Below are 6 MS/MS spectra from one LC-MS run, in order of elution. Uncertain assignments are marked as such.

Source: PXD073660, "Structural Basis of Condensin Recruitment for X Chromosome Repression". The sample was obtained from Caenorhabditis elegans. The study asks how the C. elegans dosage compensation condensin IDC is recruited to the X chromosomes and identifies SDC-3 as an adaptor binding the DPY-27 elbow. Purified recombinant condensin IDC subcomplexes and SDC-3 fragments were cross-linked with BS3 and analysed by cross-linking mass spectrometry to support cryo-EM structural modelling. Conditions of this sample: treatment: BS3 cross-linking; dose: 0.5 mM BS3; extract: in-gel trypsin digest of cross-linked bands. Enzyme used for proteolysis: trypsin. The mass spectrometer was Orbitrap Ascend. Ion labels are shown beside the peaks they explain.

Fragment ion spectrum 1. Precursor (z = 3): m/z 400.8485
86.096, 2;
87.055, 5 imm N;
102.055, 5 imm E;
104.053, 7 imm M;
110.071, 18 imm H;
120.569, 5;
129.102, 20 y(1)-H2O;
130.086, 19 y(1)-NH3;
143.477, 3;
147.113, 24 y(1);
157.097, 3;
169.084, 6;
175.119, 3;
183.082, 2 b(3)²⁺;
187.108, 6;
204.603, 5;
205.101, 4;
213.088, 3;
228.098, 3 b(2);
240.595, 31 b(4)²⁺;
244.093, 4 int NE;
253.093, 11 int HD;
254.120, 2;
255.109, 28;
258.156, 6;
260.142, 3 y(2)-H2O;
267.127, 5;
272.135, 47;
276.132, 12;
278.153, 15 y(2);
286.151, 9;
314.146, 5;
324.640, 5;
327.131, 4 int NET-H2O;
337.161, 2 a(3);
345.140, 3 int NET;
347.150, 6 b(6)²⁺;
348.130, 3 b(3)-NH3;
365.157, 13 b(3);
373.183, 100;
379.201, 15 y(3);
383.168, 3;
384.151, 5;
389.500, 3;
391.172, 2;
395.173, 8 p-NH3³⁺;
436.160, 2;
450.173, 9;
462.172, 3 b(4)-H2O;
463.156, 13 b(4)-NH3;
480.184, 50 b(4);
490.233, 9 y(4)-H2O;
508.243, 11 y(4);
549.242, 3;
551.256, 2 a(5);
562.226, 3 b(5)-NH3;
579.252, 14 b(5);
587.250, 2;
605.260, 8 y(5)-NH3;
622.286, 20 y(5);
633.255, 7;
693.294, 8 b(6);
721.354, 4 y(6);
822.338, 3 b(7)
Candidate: [+26.0157]-SNHDVNETMK
Match probability: 0.90
Error: -0.3 ppm | Share of listed intensity explained: 56% | Bonds covered: 8 of 9

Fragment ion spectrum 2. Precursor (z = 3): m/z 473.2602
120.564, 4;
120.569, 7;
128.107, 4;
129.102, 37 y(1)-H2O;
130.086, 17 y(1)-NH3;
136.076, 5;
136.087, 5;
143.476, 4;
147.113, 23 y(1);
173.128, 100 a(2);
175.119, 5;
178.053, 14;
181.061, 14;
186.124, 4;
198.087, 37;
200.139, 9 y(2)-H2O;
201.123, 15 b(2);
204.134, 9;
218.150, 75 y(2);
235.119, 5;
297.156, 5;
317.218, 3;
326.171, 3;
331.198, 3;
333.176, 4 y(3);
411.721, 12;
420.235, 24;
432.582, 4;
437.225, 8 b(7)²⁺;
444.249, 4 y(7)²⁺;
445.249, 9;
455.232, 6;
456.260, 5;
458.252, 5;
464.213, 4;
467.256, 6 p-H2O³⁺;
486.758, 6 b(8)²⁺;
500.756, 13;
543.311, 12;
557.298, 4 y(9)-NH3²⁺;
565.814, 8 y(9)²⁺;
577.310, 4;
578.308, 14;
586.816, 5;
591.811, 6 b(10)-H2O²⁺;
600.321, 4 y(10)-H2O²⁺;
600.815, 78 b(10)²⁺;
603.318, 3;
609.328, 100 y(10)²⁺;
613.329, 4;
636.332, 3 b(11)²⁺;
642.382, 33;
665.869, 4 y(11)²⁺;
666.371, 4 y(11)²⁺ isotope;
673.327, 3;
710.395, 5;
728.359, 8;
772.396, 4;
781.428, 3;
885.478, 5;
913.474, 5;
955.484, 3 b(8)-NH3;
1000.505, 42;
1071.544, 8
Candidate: SLSKDRE[+57.0215]VLDAK
Match probability: 0.40
Other possibilities: SLSK[+57.0215]DREVLDAK (confidence 0.20); SLSKD[+57.0215]REVLDAK (confidence 0.10)

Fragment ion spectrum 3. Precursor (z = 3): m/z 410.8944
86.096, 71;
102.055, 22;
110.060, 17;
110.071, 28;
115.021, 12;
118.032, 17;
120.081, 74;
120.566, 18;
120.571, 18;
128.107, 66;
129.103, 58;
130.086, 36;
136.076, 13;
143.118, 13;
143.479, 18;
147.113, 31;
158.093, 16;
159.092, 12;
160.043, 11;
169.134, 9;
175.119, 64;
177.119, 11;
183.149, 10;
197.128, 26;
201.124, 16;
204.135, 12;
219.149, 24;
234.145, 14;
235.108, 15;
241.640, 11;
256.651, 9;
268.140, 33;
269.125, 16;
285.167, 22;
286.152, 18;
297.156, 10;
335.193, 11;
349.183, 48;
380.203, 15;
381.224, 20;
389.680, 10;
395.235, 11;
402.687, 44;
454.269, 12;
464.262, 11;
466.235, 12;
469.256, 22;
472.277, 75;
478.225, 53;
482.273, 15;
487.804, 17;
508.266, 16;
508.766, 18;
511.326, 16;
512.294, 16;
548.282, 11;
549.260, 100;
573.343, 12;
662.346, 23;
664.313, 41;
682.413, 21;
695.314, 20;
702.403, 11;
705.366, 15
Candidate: no confident match

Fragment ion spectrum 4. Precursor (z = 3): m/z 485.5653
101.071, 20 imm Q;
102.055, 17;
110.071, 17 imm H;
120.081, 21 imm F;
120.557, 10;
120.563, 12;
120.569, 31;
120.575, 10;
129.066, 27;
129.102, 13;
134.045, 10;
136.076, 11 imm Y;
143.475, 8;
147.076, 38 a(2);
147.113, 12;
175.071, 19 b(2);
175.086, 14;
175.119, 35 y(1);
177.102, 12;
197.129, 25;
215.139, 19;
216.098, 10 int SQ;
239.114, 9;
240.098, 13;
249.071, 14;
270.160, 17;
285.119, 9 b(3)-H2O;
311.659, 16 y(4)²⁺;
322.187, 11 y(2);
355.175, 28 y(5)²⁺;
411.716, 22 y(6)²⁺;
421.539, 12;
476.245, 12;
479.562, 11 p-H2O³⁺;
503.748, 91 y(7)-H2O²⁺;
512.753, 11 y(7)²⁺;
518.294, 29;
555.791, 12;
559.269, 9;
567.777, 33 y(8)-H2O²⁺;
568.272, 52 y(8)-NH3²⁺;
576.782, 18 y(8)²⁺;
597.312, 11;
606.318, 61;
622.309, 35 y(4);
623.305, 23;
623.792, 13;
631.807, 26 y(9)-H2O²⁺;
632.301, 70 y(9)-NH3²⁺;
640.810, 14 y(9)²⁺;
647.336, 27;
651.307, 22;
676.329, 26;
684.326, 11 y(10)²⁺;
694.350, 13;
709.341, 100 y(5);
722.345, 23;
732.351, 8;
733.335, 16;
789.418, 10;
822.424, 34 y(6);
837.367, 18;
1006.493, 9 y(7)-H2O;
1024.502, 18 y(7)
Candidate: SSQQW[+15.9949]ISHYFR
Match probability: 0.90
Error: +0.1 ppm | Share of listed intensity explained: 56% | Bonds covered: 9 of 10

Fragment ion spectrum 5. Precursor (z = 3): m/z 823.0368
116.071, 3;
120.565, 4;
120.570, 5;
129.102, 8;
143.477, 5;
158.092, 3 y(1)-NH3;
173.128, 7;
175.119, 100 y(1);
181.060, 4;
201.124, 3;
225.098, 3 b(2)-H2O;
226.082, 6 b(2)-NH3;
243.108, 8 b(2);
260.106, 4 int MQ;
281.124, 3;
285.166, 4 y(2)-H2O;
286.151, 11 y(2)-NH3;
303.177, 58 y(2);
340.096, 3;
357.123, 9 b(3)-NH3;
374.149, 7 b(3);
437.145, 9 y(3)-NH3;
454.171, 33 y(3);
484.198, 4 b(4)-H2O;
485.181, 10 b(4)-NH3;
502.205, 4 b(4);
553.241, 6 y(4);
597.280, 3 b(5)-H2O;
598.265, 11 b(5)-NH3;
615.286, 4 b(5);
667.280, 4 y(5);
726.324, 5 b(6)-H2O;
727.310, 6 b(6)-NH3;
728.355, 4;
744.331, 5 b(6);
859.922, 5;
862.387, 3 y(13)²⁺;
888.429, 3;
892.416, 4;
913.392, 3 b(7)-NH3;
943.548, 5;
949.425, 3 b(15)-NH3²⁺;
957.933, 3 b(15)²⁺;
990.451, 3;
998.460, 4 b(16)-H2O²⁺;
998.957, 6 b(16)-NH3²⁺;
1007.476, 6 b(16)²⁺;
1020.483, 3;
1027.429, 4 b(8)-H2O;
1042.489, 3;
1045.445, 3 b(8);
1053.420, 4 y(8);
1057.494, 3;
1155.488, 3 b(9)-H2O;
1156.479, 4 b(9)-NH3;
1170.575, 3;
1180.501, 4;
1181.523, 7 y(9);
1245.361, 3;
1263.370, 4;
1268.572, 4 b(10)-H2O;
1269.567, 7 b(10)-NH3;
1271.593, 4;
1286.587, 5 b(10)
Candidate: QNMQLEWDQLKEQENVC[+47.9847]QR
Match probability: 0.90
Error: -0.7 ppm | Share of listed intensity explained: 80% | Bonds covered: 13 of 18

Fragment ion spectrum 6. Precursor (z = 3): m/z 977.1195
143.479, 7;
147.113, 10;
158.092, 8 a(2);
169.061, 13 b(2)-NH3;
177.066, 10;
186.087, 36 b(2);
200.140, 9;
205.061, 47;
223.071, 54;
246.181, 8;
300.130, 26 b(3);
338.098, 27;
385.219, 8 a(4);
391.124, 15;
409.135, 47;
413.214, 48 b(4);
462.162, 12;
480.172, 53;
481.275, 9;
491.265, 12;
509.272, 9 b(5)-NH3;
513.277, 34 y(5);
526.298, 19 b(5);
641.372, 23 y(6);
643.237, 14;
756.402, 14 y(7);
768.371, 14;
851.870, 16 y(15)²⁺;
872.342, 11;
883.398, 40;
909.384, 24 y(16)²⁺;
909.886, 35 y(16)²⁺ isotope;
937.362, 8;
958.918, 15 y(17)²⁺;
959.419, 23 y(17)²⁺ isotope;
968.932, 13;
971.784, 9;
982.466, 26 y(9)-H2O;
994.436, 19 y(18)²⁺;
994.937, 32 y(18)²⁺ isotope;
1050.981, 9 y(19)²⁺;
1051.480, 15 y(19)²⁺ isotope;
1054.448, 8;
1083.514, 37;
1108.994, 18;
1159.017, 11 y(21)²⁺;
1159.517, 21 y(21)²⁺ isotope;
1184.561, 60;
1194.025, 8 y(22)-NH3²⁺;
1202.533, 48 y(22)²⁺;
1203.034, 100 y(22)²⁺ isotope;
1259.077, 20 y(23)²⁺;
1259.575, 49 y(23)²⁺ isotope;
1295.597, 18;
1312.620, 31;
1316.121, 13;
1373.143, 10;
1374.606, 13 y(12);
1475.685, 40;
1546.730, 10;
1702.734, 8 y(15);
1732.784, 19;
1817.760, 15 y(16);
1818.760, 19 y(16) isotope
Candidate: NANLISTDIAVDNDVNMEEDDKPGPSR
Match probability: 0.99
Error: -1.4 ppm | Share of listed intensity explained: 53% | Bonds covered: 14 of 26